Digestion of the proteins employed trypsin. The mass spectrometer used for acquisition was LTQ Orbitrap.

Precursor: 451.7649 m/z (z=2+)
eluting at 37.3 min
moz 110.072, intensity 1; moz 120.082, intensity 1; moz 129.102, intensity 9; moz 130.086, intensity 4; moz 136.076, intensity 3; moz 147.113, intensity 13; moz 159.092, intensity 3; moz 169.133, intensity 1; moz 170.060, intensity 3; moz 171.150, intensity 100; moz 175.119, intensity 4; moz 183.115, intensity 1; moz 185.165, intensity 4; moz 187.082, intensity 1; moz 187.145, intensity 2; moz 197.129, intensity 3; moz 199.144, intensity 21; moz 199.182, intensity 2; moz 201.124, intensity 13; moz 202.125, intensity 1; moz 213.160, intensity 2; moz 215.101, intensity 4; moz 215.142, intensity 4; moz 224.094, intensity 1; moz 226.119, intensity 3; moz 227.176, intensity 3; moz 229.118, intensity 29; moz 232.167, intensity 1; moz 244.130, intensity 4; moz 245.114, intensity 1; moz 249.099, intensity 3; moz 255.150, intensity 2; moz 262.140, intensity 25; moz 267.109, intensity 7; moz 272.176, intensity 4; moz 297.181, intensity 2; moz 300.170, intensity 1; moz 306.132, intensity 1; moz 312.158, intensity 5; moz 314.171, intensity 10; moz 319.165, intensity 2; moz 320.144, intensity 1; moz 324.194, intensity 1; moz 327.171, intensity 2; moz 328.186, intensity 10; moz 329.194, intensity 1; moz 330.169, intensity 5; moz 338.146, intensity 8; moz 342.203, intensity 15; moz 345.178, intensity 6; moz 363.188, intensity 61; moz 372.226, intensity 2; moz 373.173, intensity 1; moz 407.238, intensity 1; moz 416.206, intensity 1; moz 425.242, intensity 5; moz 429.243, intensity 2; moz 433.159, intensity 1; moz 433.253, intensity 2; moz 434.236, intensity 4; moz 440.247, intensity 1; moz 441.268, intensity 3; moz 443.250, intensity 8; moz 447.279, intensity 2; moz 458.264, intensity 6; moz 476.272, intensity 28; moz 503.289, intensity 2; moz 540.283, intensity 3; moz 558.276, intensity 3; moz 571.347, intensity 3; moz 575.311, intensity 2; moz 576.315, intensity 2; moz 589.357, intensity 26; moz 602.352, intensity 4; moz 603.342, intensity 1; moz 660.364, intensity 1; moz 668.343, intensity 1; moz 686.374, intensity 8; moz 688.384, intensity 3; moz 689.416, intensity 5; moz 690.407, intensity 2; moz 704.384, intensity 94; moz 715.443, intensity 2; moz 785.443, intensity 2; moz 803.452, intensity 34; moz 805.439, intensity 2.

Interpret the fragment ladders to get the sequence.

Taking the precursor at m/z 451.7649 with its charge of 2+, we get a neutral mass of 901.515 Da.

y-ion series, C-terminus onward, starting at 19.018 (water plus a proton):
y1 147.113: +128.095 = K
y2 262.140: +115.027 = D
y3 363.188: +101.048 = T
y4 476.272: +113.084 = L/I
y5 589.357: +113.085 = L/I
y6 704.384: +115.027 = D
y7 803.452: +99.068 = V
From the end of the y ladder to the whole peptide (MH+): 99.07 = V

b series, N-terminal end first, starting from the mass of a proton (1.007):
b2 199.144: +198.137 = maybe V + V
b3 314.171: +115.027 = D

The peptide assignment is VVDLLTDK, for which the calculated mass is 901.512 Da. Telling L from I takes more than these masses.

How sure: 99%
Interpreted peaks: 147.113 y1+, 262.140 y2+, 363.188 y3+, 476.272 y4+, 589.357 y5+, 704.384 y6+, 803.452 y7+, 199.144 b2+, 314.171 b3+, 129.102 y1-H2O+, 130.086 y1-NH3+, 244.130 y2-H2O+, 245.114 y2-NH3+, 345.178 y3-H2O+, 458.264 y4-H2O+, 571.347 y5-H2O+, 686.374 y6-H2O+, 785.443 y7-H2O+, 171.150 a2+, 443.250 parent-NH3++, 199.182 int. LL-CO, 201.124 int. DL-CO, 215.101 int. VD, 227.176 int. LL, 229.118 int. DL, 312.158 int. LTD-H2O, 328.186 int. VDL, 330.169 int. LTD, 342.203 int. DLL